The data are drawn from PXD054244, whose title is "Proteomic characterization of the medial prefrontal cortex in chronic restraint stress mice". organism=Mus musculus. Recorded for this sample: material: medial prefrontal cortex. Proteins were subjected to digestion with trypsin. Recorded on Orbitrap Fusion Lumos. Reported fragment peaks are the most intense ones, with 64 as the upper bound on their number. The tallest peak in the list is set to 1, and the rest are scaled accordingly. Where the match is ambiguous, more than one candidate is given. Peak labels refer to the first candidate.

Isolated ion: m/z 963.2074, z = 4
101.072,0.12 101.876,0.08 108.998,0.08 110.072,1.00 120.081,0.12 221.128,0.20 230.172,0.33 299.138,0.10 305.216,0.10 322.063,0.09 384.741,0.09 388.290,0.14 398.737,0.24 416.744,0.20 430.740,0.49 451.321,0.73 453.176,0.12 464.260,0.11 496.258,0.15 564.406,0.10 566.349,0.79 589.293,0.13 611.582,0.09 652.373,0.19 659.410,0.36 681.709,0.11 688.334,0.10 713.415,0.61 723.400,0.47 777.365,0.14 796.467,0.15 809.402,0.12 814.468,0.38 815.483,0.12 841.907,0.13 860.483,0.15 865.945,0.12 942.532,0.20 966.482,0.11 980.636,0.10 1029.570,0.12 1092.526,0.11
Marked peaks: y1 at 451.321 | y2 at 566.349 | y3 at 713.415 | y4 at 814.468 | y6 at 942.532 | y7 at 1029.570 | b3 at 652.373 | b4 at 723.400 | b5 at 860.483 | b5^2+ at 430.740 | b6^2+ at 496.258 | b7^2+ at 589.293 | b10^2+ at 777.365 | b13^2+ at 966.482 | y4-18 at 796.467 | y4-18^2+ at 398.737 | b4-64 at 659.410 | int HEAD at 453.176 | imm(Q) at 101.072 | imm(H) at 110.072 | imm(F) at 120.081 | cleaved tag at 305.216
Peptide: (+304.21)-M(+15.99)TVAHMWFDNQIHEADTTEDQSGATFDK(+304.21) (90%)
Mods: a TMTpro tag on the N-terminus, oxidation on M1 and a TMTpro tag on K28
Precursor mass error: +2.5 ppm
Intensity explained: 73%
Bond coverage: 13 of 27
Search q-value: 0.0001
Taxon: Mus musculus